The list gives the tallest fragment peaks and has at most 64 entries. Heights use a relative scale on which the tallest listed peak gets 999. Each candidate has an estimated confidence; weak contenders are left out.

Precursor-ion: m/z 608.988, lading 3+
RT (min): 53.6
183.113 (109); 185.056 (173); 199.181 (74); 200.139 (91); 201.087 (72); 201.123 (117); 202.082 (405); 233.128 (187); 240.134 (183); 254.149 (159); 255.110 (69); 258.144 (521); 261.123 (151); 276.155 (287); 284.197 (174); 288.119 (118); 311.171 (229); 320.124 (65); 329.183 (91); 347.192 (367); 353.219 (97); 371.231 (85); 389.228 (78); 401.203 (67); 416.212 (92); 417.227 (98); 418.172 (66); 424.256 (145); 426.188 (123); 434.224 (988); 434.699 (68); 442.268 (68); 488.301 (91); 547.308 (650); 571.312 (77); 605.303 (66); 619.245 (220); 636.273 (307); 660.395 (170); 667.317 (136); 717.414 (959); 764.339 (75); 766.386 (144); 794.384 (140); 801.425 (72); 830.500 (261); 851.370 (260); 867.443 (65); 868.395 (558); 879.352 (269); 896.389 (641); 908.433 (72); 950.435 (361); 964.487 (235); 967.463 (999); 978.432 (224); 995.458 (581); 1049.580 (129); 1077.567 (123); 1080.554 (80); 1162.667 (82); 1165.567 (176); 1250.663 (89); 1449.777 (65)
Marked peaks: 276.155 -> y2, 347.192 -> y3, 434.224 -> y4, 547.308 -> y5, 660.395 -> y6, 717.414 -> y7, 830.500 -> y8, 202.082 -> b2, 636.273 -> b5, 896.389 -> b7, 995.458 -> b8, 1165.567 -> b10, 258.144 -> y2-H2O, 329.183 -> y3-H2O, 416.212 -> y4-H2O, 185.056 -> b2-NH3, 619.245 -> b5-NH3, 978.432 -> b8-NH3, 868.395 -> a7, 967.463 -> a8, 183.113 -> IS-H2O internal, 201.087 -> AE internal, 201.123 -> IS internal, 233.128 -> PY-CO internal, 261.123 -> PY internal, 284.197 -> IGI internal, 288.119 -> SAE internal, 371.231 -> GIIS internal, 401.203 -> ISAE internal, 417.227 -> RPY internal
Candidates:
* SNYDRPYVIGIISAEK	very high
Calculated monoisotopic mass: 1823.9418 Da; Matched intensity: 70%; Cleavages seen: 10 of 15; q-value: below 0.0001; Residues the ladder does not order: S1-N2, Y3-R5, P6-Y7, E15-K16

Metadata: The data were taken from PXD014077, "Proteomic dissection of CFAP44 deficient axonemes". The sample was obtained from Leishmania mexicana MHOM/GT/2001/U1103. The sample: strain: MHOM/GT/2001/U1103 Cas9 T7; material: flagellar skeletons (axonemes) of promastigotes; genotype: parental (Cas9 T7); extract: detergent- and salt-insoluble flagellar skeleton fraction. enzyme=trypsin. How were the spectra acquired? On Q Exactive, using HCD.